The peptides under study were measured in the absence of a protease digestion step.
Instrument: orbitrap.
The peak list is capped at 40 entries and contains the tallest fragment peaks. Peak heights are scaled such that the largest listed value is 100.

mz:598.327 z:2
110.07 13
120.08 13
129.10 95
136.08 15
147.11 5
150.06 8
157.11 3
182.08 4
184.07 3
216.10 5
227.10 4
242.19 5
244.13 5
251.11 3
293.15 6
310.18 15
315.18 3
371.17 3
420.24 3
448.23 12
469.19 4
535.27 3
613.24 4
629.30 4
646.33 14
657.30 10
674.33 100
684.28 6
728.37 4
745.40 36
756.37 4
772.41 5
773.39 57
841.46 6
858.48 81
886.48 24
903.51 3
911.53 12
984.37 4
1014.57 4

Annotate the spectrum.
[(674.33, "b5"), (858.48, "a7"), (773.39, "b6"), (745.40, "a6"), (886.48, "b7"), (310.18, "y2"), (136.08, "imm. Y"), (646.33, "a5"), (448.23, "b3"), (657.30, "b5-NH3"), (293.15, "y2-NH3"), (242.19, "internal IK"), (227.10, "internal PE"), (182.08, "y1"), (1014.57, "b8"), (756.37, "b6-NH3"), (420.24, "a3")]

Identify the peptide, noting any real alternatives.
RQYPEVIKY - almost certain, 99%

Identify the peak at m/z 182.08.
m/z 182.08 is y1: the last residue (Y), charge 1+.

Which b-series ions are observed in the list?
b3, b5, b6, b7 and b8.